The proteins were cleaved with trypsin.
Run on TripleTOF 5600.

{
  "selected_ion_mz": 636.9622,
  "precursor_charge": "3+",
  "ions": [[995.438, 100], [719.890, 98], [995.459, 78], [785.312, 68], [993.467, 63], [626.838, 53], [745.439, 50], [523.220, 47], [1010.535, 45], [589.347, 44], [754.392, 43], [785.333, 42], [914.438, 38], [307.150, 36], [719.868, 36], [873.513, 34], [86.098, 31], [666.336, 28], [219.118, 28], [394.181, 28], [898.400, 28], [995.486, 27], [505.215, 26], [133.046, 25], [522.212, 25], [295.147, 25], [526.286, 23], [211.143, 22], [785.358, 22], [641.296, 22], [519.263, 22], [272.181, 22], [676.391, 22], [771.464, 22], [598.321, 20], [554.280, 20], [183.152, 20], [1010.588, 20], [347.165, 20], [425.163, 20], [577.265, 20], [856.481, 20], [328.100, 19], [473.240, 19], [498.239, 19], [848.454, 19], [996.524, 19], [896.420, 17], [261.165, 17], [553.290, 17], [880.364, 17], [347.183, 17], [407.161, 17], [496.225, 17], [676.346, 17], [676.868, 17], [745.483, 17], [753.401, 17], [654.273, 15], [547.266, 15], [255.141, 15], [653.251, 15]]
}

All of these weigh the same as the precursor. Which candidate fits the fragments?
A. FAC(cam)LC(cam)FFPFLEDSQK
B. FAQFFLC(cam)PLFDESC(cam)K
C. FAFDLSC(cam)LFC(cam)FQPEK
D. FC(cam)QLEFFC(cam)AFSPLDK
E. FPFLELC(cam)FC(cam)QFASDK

Best fit: B
Counting the matched b and y ions gives 0 for A, 9 for B, 0 for C, 0 for D and 0 for E.

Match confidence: 0.99
Identified fragments: 86.098 immonium L/I, 347.165 b_3, 394.181 y_3, 473.240 PLFD internal, 505.215 y_4-H2O, 523.220 y_4, 641.296 b_5, 754.392 b_6, 785.312 y_6, 896.420 b_7-H2O, 898.400 y_7, 914.438 b_7, 993.467 b_8-H2O, 995.459 y_8